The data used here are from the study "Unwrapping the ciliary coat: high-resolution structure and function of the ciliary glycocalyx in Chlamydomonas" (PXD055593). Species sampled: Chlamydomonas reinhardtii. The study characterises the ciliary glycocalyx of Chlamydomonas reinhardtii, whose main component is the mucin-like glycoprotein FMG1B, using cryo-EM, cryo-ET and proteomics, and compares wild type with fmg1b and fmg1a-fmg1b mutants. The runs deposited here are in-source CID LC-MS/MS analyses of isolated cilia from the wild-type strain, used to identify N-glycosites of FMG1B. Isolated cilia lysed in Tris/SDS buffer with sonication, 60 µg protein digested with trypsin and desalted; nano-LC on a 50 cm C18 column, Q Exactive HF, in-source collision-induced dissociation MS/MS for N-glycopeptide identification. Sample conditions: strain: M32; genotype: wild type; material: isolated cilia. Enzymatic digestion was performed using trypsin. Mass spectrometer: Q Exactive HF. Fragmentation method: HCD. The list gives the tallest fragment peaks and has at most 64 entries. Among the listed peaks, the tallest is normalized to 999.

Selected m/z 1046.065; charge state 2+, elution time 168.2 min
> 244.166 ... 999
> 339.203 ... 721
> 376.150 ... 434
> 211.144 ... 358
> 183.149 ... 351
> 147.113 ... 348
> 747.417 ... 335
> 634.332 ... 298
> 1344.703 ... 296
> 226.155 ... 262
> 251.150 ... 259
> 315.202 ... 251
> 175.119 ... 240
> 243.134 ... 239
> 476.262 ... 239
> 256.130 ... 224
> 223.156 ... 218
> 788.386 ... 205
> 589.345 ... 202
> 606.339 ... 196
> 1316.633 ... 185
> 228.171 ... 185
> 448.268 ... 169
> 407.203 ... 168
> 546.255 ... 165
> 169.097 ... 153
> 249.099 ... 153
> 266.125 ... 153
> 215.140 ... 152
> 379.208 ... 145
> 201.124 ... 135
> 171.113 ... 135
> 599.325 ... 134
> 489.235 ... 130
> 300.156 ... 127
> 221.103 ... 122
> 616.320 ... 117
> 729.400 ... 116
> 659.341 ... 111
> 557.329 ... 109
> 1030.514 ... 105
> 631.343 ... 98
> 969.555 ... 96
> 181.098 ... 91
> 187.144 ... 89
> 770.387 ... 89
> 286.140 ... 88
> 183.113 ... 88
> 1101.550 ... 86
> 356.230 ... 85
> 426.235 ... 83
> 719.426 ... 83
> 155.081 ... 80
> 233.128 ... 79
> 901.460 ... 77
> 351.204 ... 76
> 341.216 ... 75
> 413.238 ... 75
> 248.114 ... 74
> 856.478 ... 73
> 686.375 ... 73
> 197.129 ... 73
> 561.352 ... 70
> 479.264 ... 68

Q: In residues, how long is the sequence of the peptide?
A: Length: 19 residues.

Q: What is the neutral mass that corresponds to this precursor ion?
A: The calculation (m/z − 1.00728) × 2 returns 2090.115 Da.

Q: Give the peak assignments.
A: 147.113: y(1)+; 226.155: y(2)-H2O+; 244.166: y(2)+; 256.130: b(3)+; 286.140: internal DLG; 300.156: internal GLE; 315.202: y(3)+; 339.203: internal PLQ; 351.204: b(4)-H2O+; 376.150: internal PYD; 379.208: internal LQH; 413.238: internal LGLE; 426.235: y(4)-H2O+; 476.262: internal PLQH; 479.264: b(5)-H2O+; 489.235: internal LPYD; 546.255: internal PYDLG; 557.329: y(5)+; 589.345: internal PLQHL; 606.339: a(6)+; 616.320: b(6)-H2O+; 634.332: b(6)+; 659.341: internal PYDLGL; 686.375: y(6)+; 719.426: a(7)+; 729.400: y(13)++; 747.417: b(7)+; 856.478: y(8)+; 969.555: y(9)+; 1344.703: y(12)+

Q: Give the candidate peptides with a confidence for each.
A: SAPLQHLPYDLGLELEAPK - high, 99%

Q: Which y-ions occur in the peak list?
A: y1, y2, y3, y5, y6, y8, y9, y12 and y13.

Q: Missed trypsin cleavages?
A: Zero.

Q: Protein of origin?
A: 5-methyltetrahydropteroyltriglutamate--homocysteine methyltransferase (Q39586), residues 332 to 350 (shared; other genes: 1).